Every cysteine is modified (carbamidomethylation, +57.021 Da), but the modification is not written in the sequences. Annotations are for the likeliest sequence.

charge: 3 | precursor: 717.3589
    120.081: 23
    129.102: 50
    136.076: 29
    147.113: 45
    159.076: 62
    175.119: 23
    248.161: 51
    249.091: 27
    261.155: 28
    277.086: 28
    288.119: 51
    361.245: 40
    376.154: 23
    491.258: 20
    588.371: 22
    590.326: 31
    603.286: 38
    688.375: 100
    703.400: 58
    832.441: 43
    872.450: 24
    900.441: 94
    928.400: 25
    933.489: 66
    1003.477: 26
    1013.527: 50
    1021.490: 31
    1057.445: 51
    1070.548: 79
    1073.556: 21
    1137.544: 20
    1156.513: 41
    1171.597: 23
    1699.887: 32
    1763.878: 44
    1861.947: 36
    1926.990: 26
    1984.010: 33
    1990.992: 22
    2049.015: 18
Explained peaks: {"147.113": "y_1", "248.161": "y_2", "361.245": "y_3", "588.371": "y_5", "703.400": "y_6", "832.441": "y_7", "933.489": "y_8", "1137.544": "y_10", "1763.878": "y_15", "2049.015": "y_18", "159.076": "b_2", "288.119": "b_3", "900.441": "b_8", "1013.527": "b_9", "1070.548": "b_10", "129.102": "y_1-H2O", "1699.887": "y_15-CH4SO", "872.450": "a_8", "249.091": "int M(ox)T"}
Peptide: TGEVVREELGM(ox)TEDQVLTK, very high
Monoisotopic mass: 2149.0573 Da
Error: -1.1 ppm
Explained intensity: 56%
Cleavages seen: 14 of 18
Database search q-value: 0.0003
Order not fixed by the main ion series: V5-E8, Q15-V16
Likely also present: M(ox)EVEDDFQEFK [z=2] - b_2 277.086, b_3 376.154, y_7 928.400, y_8 1057.445, y_9 1156.513

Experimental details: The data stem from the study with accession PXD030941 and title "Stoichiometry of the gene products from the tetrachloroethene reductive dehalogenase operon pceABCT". Cleaved with trypsin. Data acquired on Orbitrap Exploris 480.